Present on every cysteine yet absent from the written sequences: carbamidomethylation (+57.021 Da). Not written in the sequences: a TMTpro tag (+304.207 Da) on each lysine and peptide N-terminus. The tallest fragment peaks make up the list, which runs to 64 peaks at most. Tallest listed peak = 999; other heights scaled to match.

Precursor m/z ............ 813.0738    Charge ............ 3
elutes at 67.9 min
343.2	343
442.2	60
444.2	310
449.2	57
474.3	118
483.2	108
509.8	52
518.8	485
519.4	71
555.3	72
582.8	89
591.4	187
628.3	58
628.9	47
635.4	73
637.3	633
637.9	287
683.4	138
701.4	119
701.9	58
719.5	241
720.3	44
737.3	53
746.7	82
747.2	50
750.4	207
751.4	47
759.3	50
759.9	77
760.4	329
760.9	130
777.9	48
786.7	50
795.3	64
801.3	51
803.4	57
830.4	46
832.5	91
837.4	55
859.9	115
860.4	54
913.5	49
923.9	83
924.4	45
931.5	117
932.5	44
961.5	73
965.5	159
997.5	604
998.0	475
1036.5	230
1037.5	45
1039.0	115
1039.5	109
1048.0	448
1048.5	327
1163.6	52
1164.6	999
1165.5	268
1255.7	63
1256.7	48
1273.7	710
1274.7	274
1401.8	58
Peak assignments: 343.2: y3, 444.2: y4, 591.4: y5, 719.5: y6, 832.5: y7, 961.5: y8, 1273.7: y11, 637.3: y11^2, 1401.8: y12, 701.4: y12^2, 449.2: b2, 635.4: b3, 750.4: b4, 837.4: b5, 965.5: b6, 1036.5: b7, 518.8: b7^2, 1164.6: b8, 582.8: b8^2, 803.4: b12^2, 859.9: b13^2, 923.9: b14^2, 997.5: b15^2, 1048.0: b16^2, 1255.7: y11-H2O, 720.3: y6+i, 751.4: b4+i, 1037.5: b7+i, 1165.5: b8+i, 1274.7: y11+i
Proposed peptide: GSWDSQAQPSQEIQFTPAR
Chance of being right: 99%
PTMs: only the fixed ones | Chemical formula: C100[13C]7H162N28[15N]2O35 | Explained intensity: 67% | Species: Streptomyces formicae | Cleavage: one end was not made by the enzyme

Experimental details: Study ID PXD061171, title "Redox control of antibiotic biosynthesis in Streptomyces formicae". The biological material was derived from Streptomyces formicae. Sample details: material: whole-cell biomass; medium: SFM agar; time: 5 days growth. Cleavage enzyme: trypsin. For these measurements the instrument was Orbitrap Eclipse and fragmentation was done by CID. Low-resolution MS/MS; allow 0.5 m/z on fragment masses.